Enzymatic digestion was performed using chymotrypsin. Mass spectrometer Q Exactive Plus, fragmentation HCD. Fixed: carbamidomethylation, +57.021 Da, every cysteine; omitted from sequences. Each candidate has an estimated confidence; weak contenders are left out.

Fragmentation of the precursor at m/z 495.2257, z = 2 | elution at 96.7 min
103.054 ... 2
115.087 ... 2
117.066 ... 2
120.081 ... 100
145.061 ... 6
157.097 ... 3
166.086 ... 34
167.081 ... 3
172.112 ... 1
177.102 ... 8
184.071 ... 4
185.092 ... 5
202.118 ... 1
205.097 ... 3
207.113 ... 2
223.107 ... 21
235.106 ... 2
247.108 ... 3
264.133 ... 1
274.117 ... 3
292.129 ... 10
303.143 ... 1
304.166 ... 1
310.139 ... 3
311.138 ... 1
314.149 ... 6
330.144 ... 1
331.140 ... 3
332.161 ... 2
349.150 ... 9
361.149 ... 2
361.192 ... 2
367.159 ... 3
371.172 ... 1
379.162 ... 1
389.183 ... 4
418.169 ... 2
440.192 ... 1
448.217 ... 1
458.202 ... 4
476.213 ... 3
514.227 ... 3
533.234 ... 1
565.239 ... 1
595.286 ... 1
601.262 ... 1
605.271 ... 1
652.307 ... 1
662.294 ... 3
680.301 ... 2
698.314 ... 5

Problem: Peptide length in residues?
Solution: 10 residues.

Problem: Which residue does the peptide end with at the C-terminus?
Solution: It is phenylalanine (F).

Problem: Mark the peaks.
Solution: 166.086 is y1, 223.107 is y2, 310.139 is y3, 367.159 is y4, 514.227 is y5, 601.262 is y6, 698.314 is y7, 145.061 is b2, 292.129 is b3, 389.183 is b4, 476.213 is b5, 680.301 is b7, 205.097 is y2-H2O, 349.150 is y4-H2O, 274.117 is b3-H2O, 371.172 is b4-H2O, 458.202 is b5-H2O, 605.271 is b6-H2O, 662.294 is b7-H2O, 117.066 is a2, 264.133 is a3, 448.217 is a5, 652.307 is a7, 157.097 is internal-PS-CO, 167.081 is internal-PS-H2O, 185.092 is internal-PS, 207.113 is internal-SF-CO, 235.106 is internal-SF, 314.149 is internal-FPS-H2O, 332.161 is internal-FPS, 379.162 is internal-SFGS, 533.234 is internal-PSFGSG, 120.081 is imm. F

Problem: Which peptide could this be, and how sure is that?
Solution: SGFPSFGSGF - 90%

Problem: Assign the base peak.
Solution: What appears at m/z 120.081 is imm. F, namely the immonium ion of phenylalanine.

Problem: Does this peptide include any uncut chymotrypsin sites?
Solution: Yes; the enzyme missed 1, after F6.

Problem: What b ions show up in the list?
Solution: b2, b3, b4, b5 and b7.

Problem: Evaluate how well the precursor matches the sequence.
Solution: Taking 495.2218 as the calculated m/z, the error equals +7.9 ppm.